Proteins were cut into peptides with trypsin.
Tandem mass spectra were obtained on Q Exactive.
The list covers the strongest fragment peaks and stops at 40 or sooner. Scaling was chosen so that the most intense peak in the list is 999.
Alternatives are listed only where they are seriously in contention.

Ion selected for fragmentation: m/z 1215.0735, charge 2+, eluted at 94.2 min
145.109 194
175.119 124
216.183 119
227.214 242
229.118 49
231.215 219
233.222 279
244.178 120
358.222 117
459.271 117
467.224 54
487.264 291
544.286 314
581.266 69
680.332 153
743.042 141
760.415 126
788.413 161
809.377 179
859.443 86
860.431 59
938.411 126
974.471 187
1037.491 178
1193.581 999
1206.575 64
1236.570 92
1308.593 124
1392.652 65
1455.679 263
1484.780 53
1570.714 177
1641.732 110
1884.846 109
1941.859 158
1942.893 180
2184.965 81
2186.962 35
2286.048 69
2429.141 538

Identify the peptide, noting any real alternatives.
[+144.1021]-VNEGPFADFN[+0.9840]GVVEEVNYER [99%]

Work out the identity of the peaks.
y10: 1193.581
precursor: 2429.141
b4: 544.286
b3: 487.264
y12: 1455.679
cleaved tag: 145.109
b8: 974.471
y17: 1942.893
y6: 809.377
y8: 1037.491
y13: 1570.714
b6: 788.413
y5: 680.332
a6: 760.415
y7: 938.411
y1: 175.119
y11: 1308.593
b1: 244.178
a1: 216.183
a3: 459.271
b2: 358.222
y14: 1641.732
b10: 1236.570
b7: 859.443
y4: 581.266
b12: 1392.652
precursor-NH3²⁺: 1206.575
y3: 467.224
int(VE): 229.118

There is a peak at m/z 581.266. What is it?
At m/z 581.266: y4, corresponding to the last 4 residues (NYER), charge 1+.